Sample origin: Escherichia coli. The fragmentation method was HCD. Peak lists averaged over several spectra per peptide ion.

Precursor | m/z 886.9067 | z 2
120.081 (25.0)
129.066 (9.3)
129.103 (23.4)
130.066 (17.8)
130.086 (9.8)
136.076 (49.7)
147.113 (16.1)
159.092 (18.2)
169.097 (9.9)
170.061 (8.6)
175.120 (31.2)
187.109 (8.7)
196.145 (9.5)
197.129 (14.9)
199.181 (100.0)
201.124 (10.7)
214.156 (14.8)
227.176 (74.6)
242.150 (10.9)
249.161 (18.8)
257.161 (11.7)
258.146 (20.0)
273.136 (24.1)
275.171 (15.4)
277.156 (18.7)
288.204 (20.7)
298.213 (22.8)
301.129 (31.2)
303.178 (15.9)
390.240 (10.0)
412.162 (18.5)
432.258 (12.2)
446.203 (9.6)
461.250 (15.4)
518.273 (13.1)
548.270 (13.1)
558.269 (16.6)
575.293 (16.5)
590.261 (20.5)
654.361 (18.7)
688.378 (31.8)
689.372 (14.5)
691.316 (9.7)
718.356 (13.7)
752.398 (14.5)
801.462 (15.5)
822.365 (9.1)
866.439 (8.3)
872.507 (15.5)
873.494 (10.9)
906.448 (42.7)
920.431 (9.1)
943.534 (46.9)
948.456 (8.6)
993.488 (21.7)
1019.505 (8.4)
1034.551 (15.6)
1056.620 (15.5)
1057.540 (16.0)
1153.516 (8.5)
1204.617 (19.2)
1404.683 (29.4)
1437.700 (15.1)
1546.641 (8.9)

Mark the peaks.
y1: 147.11
y2: 275.17
y3: 461.25
y4: 575.29
y7: 906.45
y8: 993.49
y9: 1153.52
y12: 1546.64
b2: 227.18
b3: 298.21
y1-H2O: 129.10
y1-NH3: 130.09
y2-H2O: 257.16
y2-NH3: 258.15
y4-NH3: 558.27
a2: 199.18
internal PSFN: 446.20
Imm-F: 120.08
Imm-Y: 136.08
Imm-W: 159.09

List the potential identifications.
LLAY[Nitro]NC[Carbamidomethyl]SPSFNWQK
Confidence: very strong